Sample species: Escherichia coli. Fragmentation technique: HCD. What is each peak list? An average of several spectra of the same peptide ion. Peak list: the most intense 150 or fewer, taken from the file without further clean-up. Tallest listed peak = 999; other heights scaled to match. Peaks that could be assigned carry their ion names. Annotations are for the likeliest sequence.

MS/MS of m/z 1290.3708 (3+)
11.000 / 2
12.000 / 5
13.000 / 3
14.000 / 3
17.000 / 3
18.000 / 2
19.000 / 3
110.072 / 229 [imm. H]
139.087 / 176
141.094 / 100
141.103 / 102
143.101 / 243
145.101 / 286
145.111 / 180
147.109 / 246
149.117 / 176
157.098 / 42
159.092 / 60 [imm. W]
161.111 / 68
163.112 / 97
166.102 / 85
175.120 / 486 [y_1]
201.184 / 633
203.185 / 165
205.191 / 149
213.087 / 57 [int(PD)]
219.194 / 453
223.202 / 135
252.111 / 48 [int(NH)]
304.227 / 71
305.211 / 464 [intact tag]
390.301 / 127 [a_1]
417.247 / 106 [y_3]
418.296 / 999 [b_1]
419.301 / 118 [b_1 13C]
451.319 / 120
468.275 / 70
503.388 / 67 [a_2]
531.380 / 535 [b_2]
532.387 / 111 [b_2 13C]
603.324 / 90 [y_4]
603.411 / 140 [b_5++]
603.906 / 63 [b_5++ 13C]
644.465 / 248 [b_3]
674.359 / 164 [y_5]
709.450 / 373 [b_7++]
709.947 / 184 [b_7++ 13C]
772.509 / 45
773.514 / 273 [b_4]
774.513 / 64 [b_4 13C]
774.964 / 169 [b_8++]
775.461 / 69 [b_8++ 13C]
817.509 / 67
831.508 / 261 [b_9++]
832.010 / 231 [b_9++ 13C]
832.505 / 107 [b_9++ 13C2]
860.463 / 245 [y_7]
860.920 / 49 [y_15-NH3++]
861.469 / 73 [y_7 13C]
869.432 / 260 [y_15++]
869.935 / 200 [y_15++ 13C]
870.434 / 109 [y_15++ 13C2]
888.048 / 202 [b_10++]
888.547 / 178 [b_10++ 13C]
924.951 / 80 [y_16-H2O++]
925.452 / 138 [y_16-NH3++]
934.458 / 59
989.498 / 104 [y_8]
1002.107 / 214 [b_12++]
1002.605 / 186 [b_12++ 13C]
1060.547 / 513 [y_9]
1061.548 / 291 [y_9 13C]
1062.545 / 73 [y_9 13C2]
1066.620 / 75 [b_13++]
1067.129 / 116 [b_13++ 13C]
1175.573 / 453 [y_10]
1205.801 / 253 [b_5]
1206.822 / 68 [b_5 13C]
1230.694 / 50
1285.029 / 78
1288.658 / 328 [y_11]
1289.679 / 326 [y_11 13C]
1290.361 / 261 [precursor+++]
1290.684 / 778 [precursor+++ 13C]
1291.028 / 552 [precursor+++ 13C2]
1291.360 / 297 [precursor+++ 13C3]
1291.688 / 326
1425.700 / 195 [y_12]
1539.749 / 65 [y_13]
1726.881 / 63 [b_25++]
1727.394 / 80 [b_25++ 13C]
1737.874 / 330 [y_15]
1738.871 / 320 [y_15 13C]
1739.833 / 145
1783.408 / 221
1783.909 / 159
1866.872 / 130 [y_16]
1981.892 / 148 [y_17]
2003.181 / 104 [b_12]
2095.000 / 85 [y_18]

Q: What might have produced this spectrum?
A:
1. [iTRAQ8plex]-LLLEK[iTRAQ8plex]PDMLLLDEPTNHLDAESVAWLER (confidence 99%)

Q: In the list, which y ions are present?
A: y1, y3, y4, y5, y7, y8, y9, y10, y11, y12, y13, y15, y16, y17 and y18.

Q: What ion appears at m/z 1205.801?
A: The signal at m/z 1205.801 corresponds to b_5, namely the first 5 residues (LLLEK), charge 1+.

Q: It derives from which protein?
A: Energy-dependent translational throttle protein EttA (ettA, P0A9W3), residues 176 to 203.

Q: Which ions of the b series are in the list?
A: b1, b2, b3, b4, b5, b7, b8, b9, b10, b12, b13 and b25.